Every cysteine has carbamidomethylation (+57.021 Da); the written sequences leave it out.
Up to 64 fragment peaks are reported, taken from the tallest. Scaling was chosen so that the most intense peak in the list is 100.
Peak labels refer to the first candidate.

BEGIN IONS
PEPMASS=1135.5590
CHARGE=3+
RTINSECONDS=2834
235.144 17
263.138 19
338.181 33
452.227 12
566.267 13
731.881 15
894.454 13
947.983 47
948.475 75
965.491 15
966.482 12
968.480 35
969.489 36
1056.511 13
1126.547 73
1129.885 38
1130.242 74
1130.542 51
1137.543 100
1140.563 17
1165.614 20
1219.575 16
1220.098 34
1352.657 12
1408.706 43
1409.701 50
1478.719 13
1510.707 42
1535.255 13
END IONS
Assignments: 338.181 y2+ +YR, 452.227 y3+ +N, 566.267 y4+ +N, 894.454 y6+ +WK[+14.0157], 965.491 y7+ +A, 1165.614 y9+ +TV, 1408.706 y11+ +GW, 947.983 y17++, 263.138 b2+ +YV, 968.480 b8+, 1126.547 b10+ +SA, 1510.707 b14+, 235.144 a2+, 1129.885 parent-NH3+++, 969.489 b8+ iso1, 1409.701 y11+ iso1
Candidate peptides:
#1 YVLTGRYDSAPATDGSGTALGWTVAWK[+14.0157]NNYR - 0.40

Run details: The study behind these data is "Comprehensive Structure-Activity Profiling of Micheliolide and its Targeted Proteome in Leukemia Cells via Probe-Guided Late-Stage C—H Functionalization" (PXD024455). organism=Homo sapiens. Sample conditions: strain: M9-ENL1; material: cell lysate; extract: neutravidin pull-down with biotinylated micheliolide probe. The digest was prepared with trypsin. Recorded with HCD fragmentation (instrument: Q Exactive Plus).